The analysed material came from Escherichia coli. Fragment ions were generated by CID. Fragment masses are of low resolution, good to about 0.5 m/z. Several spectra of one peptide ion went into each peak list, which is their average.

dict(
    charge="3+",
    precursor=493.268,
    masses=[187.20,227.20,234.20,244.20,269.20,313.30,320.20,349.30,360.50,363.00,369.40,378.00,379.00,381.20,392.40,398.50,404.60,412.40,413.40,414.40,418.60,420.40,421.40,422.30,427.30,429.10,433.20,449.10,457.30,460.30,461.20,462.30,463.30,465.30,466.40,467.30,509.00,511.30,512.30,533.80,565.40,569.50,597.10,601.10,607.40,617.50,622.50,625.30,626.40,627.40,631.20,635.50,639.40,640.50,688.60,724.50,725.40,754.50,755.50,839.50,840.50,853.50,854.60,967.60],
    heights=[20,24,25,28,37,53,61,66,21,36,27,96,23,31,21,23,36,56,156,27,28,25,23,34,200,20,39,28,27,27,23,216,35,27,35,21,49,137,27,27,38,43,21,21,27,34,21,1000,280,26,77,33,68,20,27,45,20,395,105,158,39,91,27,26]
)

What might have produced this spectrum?
LINAVQDVYLDSK
ID confidence: high

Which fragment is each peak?
227.20 b(2), 234.20 y(2), 349.30 y(3), 378.00 b(7) 2+, 412.40 b(4), 420.40 y(7) 2+, 427.30 b(8) 2+, 462.30 y(4), 463.30 y(4) isotope, 511.30 b(5), 512.30 b(5) isotope, 533.80 y(9) 2+, 565.40 b(10) 2+, 569.50 y(10) 2+, 607.40 y(5)-H2O, 625.30 y(5), 639.40 b(6), 640.50 b(6) isotope, 724.50 y(6), 725.40 y(6) isotope, 754.50 b(7), 755.50 b(7) isotope, 839.50 y(7), 840.50 y(7) isotope, 853.50 b(8), 854.60 b(8) isotope, 967.60 y(8)